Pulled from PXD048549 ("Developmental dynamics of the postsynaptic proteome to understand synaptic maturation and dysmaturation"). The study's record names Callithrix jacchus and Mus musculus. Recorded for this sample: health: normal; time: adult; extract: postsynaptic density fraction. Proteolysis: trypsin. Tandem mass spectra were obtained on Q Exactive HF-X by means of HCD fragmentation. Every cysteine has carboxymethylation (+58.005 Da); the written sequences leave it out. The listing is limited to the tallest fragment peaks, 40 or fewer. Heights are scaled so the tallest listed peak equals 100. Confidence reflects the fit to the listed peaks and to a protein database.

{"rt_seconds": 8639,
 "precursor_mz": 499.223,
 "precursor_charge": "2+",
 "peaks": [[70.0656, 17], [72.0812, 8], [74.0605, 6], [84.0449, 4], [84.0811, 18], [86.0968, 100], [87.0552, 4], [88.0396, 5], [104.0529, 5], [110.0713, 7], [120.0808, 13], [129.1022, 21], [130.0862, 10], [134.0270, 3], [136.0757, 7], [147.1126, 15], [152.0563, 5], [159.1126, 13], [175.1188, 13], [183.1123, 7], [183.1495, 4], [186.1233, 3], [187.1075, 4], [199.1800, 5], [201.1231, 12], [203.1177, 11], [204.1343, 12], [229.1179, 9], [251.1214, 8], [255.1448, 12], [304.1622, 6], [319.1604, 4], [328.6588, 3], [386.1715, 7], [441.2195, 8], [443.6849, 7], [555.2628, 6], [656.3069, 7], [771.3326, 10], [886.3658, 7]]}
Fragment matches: 147.1126: y1+ +K, 204.1343: y2+ +G, 201.1231: b2+ +TV, 129.1022: y1-H2O+, 130.0862: y1-NH3+, 186.1233: y2-H2O+, 187.1075: y2-NH3+, 183.1123: b2-H2O+, 74.0605: a1+, 70.0656: imm P, 72.0812: imm V, 84.0811: imm K-NH3, 104.0529: imm M
Proposed sequence: TVTCPM(+15.99)SGK [speculative]; SVEDMNFR [speculative]
The evidence is split between these peptides.
Precursor neutral mass: 996.431 Da